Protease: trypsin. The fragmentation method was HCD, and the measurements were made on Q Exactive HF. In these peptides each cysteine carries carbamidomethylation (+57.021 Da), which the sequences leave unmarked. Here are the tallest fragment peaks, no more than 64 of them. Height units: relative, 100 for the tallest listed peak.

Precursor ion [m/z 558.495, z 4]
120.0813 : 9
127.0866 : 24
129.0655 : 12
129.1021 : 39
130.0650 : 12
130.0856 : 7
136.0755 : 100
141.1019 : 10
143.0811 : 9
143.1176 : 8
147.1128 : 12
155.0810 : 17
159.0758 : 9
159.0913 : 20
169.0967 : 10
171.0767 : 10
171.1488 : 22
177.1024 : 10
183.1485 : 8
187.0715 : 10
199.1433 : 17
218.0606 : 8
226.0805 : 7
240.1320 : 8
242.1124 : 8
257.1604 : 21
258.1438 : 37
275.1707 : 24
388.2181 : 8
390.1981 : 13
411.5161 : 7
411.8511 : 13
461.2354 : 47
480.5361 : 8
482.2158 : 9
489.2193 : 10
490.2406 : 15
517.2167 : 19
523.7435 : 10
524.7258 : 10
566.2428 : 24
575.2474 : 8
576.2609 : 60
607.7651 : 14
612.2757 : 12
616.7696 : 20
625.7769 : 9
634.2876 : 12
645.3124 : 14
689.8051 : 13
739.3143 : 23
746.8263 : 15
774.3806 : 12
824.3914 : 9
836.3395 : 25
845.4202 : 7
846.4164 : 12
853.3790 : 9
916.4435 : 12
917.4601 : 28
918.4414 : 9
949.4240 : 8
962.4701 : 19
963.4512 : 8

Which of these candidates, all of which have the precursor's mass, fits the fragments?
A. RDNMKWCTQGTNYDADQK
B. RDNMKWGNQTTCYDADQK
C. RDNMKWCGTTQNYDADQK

C (RDNMKWCGTTQNYDADQK). Matches (b and y ions) = 11 for A, 9 for B and 14 for C.

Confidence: secure, 99%
Annotated peaks: 147.1128 [y_1] | 275.1707 [y_2] | 390.1981 [y_3] | 461.2354 [y_4] | 576.2609 [y_5] | 739.3143 [y_6] | 853.3790 [y_7] | 517.2167 [b_4] | 645.3124 [b_5] | 524.7258 [b_8++] | 575.2474 [b_9++] | 625.7769 [b_10++] | 689.8051 [b_11++] | 746.8263 [b_12++] | 129.1021 [y_1-H2O] | 130.0856 [y_1-NH3] | 257.1604 [y_2-H2O] | 258.1438 [y_2-NH3] | 836.3395 [y_7-NH3] | 482.2158 [y_8-H2O++] | 566.2428 [b_9-H2O++] | 616.7696 [b_10-H2O++] | 159.0758 [GT internal] | 187.0715 [DA internal] | 218.0606 [CG internal] | 136.0755 [immonium Y] | 159.0913 [immonium W]